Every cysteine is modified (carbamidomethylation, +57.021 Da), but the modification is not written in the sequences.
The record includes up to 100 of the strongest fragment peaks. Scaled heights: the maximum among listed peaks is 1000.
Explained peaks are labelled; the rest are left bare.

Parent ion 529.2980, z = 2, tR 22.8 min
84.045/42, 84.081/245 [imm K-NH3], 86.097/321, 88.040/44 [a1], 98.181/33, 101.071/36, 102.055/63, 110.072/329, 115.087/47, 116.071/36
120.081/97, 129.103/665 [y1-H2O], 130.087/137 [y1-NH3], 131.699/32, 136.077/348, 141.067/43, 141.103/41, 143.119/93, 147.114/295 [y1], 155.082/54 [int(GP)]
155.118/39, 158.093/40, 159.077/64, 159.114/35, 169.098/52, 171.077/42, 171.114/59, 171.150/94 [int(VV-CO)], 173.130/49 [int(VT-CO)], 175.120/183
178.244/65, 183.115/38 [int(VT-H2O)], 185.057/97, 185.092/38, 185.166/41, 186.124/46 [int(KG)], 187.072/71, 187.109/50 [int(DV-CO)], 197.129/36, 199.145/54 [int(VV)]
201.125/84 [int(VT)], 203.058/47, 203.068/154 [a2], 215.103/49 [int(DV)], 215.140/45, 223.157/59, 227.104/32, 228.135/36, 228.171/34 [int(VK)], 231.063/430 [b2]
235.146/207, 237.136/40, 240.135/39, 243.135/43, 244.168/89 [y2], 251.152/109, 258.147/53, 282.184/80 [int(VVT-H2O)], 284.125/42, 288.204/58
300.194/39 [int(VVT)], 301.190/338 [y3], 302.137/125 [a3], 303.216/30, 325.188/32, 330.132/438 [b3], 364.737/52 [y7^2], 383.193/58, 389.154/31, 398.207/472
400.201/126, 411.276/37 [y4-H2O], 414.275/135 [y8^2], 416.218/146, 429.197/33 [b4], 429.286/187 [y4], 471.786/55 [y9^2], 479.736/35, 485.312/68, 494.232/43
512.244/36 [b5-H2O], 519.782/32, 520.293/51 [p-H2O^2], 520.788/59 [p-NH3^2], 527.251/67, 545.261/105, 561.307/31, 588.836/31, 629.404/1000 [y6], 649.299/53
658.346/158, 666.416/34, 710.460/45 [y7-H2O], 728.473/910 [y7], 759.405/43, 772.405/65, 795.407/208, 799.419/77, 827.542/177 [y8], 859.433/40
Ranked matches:
#1 DDVVTVKGPK - very high, 99%
PTMs: none
Chemical formula: C46H80N12O16
Mass error: -0.1 ppm
Matched intensity: 55%
Backbone bonds with an ion: 8 of 9
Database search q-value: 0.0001
Organism: Prevotella intermedia
Order not fixed by the main ion series: T5-V6
Likely also present: YVHIEGPDK, charge 2, m/z 529.27; its peaks: b3 400.20, y4 416.22, y5 545.26, y6 658.35, y7 795.41

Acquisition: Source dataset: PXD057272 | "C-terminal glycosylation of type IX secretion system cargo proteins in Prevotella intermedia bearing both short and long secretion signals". Organism(s): Prevotella intermedia ATCC 25611 = DSM 20706. Experimental condition: strain: ATCC 25611; medium: brain-heart infusion and tryptic soy broth with hemin, vitamin K and cysteine; time: 24 h growth. Peptides were generated by digestion with trypsin. MS/MS acquired on Orbitrap Fusion Lumos.